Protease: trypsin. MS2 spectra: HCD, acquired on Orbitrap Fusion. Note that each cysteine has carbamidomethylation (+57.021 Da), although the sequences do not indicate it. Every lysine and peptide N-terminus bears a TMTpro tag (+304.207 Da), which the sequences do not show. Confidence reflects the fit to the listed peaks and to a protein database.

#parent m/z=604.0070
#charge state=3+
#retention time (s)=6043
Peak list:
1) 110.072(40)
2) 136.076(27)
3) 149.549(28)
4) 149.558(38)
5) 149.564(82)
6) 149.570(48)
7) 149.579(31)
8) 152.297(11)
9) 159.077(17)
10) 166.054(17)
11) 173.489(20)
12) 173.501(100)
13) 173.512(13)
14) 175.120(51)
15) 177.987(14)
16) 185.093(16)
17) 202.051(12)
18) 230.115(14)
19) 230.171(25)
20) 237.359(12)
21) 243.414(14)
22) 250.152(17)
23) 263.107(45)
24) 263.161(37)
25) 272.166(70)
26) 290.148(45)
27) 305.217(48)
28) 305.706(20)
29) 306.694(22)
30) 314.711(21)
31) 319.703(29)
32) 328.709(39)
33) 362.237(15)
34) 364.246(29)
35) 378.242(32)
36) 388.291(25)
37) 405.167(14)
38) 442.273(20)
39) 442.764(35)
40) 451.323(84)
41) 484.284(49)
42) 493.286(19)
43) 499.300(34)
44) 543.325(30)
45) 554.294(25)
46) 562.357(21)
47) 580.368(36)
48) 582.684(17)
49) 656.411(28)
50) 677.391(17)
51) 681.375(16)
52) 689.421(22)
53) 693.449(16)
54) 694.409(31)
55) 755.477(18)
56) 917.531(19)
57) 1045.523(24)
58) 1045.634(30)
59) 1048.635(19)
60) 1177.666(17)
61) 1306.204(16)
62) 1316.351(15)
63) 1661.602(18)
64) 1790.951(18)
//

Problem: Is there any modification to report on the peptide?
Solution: No modifications to list.

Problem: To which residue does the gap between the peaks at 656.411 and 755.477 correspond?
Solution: The peaks are 99.066 apart, matching valine (V) with residue mass 99.068.

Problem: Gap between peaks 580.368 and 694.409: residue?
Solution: The step is 114.041; asparagine (N) has residue mass 114.043 and matches it.

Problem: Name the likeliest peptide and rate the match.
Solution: HTLVETMNEK (99%)

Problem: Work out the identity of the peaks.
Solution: 451.323 y1; 272.166 b2²⁺; 484.284 b6-H2O²⁺; 305.217 tag ion; 110.072 immonium H; 328.709 b3²⁺; 263.161 b2-H2O²⁺; 580.368 y2; 442.764 b5²⁺; 378.242 b4²⁺; 694.409 y3; 543.325 b2; 319.703 b3-H2O²⁺; 656.411 b3; 562.357 y2-H2O; 442.273 b1; 493.286 b6²⁺; 755.477 b4; 677.391 y3-NH3

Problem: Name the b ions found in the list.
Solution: b1, b2, b3, b4, b5 and b6.

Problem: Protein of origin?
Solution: Proliferation marker protein Ki-67 (Mki67, E9PVX6), residues 822 to 831.

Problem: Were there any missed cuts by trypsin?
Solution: Missed sites: 0.